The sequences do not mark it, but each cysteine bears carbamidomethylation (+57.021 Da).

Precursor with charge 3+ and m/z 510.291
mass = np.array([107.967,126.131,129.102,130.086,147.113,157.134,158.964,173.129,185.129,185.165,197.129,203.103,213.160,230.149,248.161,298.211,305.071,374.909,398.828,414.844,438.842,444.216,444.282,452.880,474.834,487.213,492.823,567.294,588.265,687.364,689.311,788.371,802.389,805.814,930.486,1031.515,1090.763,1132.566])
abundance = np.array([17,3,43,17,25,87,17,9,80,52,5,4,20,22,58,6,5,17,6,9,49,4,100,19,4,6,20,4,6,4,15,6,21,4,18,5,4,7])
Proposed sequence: LAIVTTKDQDPVTK [99%]
Elemental formula: C67H117N17O23
Share of listed intensity explained: 72%
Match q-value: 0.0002
Organism: Verticillium dahliae
Observed mass: 1527.851 Da
Assignments: y1 147.113; y2 248.161; y4 444.282; y6 687.364; y7 802.389; y8 930.486; y10 1132.566; b2 185.129; b3 298.211; y1-H2O 129.102; y1-NH3 130.086; y2-H2O 230.149; a2 157.134; int IV-CO 185.165; int PV 197.129; int TT 203.103; int IV 213.160; int KDQD 487.213

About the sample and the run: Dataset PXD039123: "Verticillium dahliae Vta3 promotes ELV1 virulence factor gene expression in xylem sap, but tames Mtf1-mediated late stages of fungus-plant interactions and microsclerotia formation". Organism of origin: Verticillium dahliae JR2. Experimental condition: strain: JR2; material: mycelium; medium: potato dextrose medium; time: 5 days growth; extract: GFP-Trap pull-down eluate. Cleavage enzyme: trypsin. Mass spectrometer: Q Exactive HF. Processing: isotope clusters collapsed and converted to charge 1; other peaks left as measured.